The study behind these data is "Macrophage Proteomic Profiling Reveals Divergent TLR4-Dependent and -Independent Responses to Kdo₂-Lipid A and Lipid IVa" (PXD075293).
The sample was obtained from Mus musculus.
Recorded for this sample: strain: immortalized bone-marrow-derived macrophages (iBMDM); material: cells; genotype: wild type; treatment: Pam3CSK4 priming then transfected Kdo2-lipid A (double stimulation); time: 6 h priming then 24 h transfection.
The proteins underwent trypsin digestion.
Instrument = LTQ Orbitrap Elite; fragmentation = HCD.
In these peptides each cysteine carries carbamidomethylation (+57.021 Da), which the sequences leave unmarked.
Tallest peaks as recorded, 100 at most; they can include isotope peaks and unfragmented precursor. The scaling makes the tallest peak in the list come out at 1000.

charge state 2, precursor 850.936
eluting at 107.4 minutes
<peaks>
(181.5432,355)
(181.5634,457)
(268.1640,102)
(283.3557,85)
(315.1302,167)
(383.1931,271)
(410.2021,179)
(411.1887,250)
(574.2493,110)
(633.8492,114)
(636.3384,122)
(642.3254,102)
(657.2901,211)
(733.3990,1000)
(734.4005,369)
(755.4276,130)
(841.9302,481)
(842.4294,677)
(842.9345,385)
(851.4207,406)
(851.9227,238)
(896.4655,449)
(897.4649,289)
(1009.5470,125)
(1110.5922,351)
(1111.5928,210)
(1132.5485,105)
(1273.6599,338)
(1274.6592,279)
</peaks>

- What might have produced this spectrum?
  QEGIYTLYPFINSR
Confidence: confident, 99%
Lower-ranked matches: -

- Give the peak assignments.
  733.40 y6 | 896.47 y7 | 1009.55 y8 | 1110.59 y9 | 1273.66 y10 | 315.13 b3 | 410.20 b4-H2O | 411.19 b4-NH3 | 574.25 b5-NH3 | 841.93 precursor-H2O 2+ | 842.43 precursor-NH3 2+ | 734.40 y6 13C | 842.93 precursor-NH3 2+ 13C | 897.46 y7 13C | 1111.59 y9 13C | 1274.66 y10 13C